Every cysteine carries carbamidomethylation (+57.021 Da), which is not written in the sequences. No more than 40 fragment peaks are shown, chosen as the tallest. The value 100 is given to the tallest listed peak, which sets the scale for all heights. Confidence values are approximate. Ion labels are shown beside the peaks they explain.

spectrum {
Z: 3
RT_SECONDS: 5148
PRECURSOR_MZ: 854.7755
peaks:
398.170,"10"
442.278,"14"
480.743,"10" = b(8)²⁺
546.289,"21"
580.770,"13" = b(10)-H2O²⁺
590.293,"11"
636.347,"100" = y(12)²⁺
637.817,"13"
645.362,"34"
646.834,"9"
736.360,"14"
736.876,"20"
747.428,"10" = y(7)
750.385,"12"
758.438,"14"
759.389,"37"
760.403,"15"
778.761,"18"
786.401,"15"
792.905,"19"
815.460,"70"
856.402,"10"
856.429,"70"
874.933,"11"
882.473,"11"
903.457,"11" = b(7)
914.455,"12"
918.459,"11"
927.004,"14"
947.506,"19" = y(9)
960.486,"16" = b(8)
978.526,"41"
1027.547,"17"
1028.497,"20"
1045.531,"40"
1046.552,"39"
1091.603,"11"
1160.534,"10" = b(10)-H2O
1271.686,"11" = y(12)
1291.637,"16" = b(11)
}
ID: VREFEEIGMSLPQVEASVVDLSK
Confidence: possible
Other candidates: none in contention
Observed mass: 2561.305 Da

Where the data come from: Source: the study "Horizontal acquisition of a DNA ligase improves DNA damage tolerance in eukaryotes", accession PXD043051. The sample was obtained from Adineta vaga. Experimental condition: material: whole animal soluble protein extract. Digestion protease: trypsin. Which instrument? timsTOF Pro.